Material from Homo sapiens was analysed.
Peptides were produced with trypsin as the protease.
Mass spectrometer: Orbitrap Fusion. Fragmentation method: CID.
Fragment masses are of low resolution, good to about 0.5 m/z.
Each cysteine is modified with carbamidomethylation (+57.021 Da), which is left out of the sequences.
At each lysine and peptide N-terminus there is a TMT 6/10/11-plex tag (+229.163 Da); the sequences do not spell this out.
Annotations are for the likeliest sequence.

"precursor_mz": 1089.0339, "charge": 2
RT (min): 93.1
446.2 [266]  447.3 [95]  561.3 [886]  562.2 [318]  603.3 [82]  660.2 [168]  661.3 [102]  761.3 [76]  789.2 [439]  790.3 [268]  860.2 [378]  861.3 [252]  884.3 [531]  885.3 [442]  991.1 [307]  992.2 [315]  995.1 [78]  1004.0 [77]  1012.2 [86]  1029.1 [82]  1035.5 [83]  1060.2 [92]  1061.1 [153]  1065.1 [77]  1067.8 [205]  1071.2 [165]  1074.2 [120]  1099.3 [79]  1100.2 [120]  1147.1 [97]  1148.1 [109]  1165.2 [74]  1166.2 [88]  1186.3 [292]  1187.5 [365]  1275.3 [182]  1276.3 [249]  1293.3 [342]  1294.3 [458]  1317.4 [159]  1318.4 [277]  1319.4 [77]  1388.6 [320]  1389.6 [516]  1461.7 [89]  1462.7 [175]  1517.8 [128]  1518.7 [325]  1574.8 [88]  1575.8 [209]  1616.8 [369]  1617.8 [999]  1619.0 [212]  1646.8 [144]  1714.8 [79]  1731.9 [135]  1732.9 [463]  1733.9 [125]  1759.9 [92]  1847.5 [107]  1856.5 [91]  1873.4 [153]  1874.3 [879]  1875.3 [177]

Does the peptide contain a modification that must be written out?
None to report.

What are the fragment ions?
y5 = 603.3 | y8 = 884.3 | y9 = 1012.2 | y10 = 1099.3 | y11 = 1186.3 | y12 = 1317.4 | y13 = 1388.6 | y14 = 1517.8 | y15 = 1616.8 | y16 = 1731.9 | b2 = 446.2 | b3 = 561.3 | b4 = 660.2 | b5 = 789.2 | b6 = 860.2 | b7 = 991.1 | b9 = 1165.2 | b10 = 1293.3 | b12 = 1461.7 | b13 = 1574.8 | y9-NH3 = 995.1 | y16-NH3 = 1714.8 | b8-H2O = 1060.2 | b10-H2O = 1275.3 | b10-NH3 = 1276.3 | a5 = 761.3 | b2+i = 447.3 | b3+i = 562.2 | b5+i = 790.3 | b6+i = 861.3

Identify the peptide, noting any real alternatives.
TDDVEAMSSQPALALDER (0.99)

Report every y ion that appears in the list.
y5, y8, y9, y10, y11, y12, y13, y14, y15 and y16.